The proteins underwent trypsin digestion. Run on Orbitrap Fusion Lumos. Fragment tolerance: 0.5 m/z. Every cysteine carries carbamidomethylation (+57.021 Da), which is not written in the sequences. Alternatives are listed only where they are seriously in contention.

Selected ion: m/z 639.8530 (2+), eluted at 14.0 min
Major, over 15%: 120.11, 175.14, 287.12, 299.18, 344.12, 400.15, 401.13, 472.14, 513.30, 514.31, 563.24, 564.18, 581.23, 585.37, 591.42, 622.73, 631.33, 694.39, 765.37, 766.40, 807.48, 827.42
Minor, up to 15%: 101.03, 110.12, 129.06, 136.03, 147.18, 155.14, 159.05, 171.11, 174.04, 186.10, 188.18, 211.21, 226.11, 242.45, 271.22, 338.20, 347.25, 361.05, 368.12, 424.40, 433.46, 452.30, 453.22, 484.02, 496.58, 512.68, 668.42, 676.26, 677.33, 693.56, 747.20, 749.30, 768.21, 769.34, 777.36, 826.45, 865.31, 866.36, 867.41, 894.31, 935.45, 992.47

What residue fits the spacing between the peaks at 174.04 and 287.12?
The interval measures 113.08 and matches leucine or isoleucine (L/I), residue mass 113.08.

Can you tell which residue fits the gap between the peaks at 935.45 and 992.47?
They sit 57.02 apart, and that matches glycine (G) (residue mass 57.02).

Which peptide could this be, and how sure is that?
[+42.0106]-MLGQLLPHTAR, 99%

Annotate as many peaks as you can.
{"Imm-H": 110.12, "b1": 174.04, "y1": 175.14, "b2": 287.12, "b3": 344.12, "y3": 347.25, "b4": 472.14, "y5": 581.23, "b5": 585.37, "y6": 694.39, "b7-H2O": 777.36, "y7": 807.48, "y8": 935.45, "y9": 992.47}

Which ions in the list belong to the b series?
b1, b2, b3, b4 and b5.

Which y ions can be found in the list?
y1, y3, y5, y6, y7, y8 and y9.

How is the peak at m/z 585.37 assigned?
The signal at m/z 585.37 corresponds to b5, namely the first 5 residues (MLGQL), charge 1+.